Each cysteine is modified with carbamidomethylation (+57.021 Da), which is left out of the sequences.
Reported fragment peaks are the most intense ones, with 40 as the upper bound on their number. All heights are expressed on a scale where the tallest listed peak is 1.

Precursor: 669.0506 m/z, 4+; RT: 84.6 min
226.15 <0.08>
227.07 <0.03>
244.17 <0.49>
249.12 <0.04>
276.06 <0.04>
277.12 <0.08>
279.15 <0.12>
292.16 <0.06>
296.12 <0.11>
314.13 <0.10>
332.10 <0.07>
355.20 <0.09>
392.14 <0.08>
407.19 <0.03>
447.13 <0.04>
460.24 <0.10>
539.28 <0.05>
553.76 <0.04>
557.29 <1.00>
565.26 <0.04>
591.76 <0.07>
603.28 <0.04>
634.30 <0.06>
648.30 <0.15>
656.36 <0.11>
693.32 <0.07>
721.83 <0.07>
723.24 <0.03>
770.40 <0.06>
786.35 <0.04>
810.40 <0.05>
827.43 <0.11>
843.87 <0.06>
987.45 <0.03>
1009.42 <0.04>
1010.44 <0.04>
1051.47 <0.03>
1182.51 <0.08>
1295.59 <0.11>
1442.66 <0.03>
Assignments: 244.17 y2, 460.24 y4, 557.29 y5, 279.15 y5^2+, 656.36 y6, 770.40 y7, 827.43 y8, 987.45 y9, 292.16 b2, 407.19 b3, 565.26 b5, 693.32 b6, 1051.47 b9, 1182.51 b10, 591.76 b10^2+, 1295.59 b11, 648.30 b11^2+, 1442.66 b12, 721.83 b12^2+, 786.35 b13^2+, 843.87 b14^2+, 1009.42 b17^2+, 226.15 y2-H2O, 355.20 y3-H2O, 539.28 y5-H2O, 810.40 y8-NH3, 249.12 FE-CO internal, 276.06 DC internal, 277.12 FE internal, 296.12 PSE-H2O internal, 314.13 PSE internal, 332.10 CGN internal, 392.14 FED internal, 447.13 DCGN internal
Rank 1: YKDSAQKDDMIFEDCGNVPSEPK
Posterior probability: 0.99
Formula: C113H173N29O42S2 | Calculated monoisotopic mass: 2672.1734 Da | Precursor error: -0.1 ppm | Backbone bonds with an ion: 16 of 22 | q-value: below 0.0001 | Organism: Mus musculus | Precursor neutral mass: 2672.173 Da | Stretches of unproven order: Y1-K2, S4-A5, K7-D9, S20-E21, P22-K23

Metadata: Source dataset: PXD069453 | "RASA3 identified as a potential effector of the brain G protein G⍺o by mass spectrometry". The sample derives from Mus musculus. Sample details: material: whole brain lysate immunoprecipitate; treatment: control IgG IP; extract: gel plug in-gel tryptic digest. Enzyme used for proteolysis: trypsin. The mass spectrometer used for acquisition was Q Exactive Plus.